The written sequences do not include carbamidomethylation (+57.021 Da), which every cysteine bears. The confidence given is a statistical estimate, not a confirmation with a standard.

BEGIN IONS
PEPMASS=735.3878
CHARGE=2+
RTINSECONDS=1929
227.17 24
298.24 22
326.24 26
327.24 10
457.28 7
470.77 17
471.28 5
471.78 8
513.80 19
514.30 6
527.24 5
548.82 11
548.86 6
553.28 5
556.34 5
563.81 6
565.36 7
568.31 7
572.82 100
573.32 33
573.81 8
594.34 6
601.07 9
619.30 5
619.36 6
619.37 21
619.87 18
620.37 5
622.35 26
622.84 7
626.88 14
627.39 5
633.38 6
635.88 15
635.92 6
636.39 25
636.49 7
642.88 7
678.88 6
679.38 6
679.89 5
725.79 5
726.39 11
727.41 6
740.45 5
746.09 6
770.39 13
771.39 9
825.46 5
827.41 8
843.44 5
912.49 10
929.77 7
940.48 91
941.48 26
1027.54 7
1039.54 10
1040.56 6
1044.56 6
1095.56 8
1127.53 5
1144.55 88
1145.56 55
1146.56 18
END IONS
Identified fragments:
619.30 → y5
1144.55 → y10
572.82 → y10²⁺
622.35 → y11²⁺
678.88 → y12²⁺
227.17 → b2
326.24 → b3
636.39 → b6
1095.56 → b10
1127.53 → y10-NH3
298.24 → a3
726.39 → prec-H2O²⁺
1145.56 → y10 M+1
Top hit: [+42.0106]-ALVPGRSKEDGLW - 0.99
Elemental formula: C66H104N18O20; Monoisotopic mass: 1468.7674 Da; Backbone bonds with an ion: 6 of 12; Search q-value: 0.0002; Source protein: LBH domain-containing protein 1 (LBHD1, Q9BQE6); Species: Homo sapiens; Observed mass: 1468.761 Da; Residues the ladder does not order: P4-R6, S7-K8, E9-D10, G11-W13

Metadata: Taxon: Homo sapiens. Recorded for this sample: material: neural retina; clinical group: healthy (no visual impairment). Proteolysis was carried out with chymotrypsin. Tandem mass spectra were obtained on timsTOF Pro 2. The fragment scans are low resolution (about ±0.5 m/z).